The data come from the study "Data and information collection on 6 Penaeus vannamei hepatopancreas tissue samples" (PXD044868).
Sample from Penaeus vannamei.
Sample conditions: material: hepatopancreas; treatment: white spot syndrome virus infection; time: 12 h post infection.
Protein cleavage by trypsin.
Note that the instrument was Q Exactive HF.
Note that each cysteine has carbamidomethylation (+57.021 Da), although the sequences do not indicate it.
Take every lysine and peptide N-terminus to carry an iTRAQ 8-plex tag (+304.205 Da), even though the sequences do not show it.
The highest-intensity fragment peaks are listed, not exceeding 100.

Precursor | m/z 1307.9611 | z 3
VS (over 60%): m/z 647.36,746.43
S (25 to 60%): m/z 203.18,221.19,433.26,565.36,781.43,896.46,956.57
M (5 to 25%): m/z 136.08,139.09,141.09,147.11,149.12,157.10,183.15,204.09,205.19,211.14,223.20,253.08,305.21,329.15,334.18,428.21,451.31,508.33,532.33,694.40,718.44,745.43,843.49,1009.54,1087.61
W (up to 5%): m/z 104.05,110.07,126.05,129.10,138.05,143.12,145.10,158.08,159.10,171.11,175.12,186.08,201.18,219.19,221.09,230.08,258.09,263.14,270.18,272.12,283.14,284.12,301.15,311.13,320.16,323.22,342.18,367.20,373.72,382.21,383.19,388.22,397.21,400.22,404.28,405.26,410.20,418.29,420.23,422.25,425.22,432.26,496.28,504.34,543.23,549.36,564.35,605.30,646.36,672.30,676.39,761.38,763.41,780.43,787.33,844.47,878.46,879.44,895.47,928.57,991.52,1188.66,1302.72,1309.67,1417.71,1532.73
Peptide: QVN(deam)VPVM(ox)TNADCDSVYGIVGDGVVCIDGTGGK (confidence 0.80)
Precursor neutral mass: 3920.861 Da
What each peak is:
746.43: b4
647.36: b3
565.36: y3
433.26: b1
451.31: y1
532.33: b2
508.33: y2
718.44: a4
136.08: imm. Y
843.49: b5
157.10: VG internal
504.34: a2
104.05: imm. M
320.16: VYG internal
895.47: y16-H2O^2
129.10: VG-CO internal
143.12: GI-CO internal
761.38: y13-NH3^2
263.14: VY internal
171.11: GI internal
270.18: GIV internal
230.08: GDG internal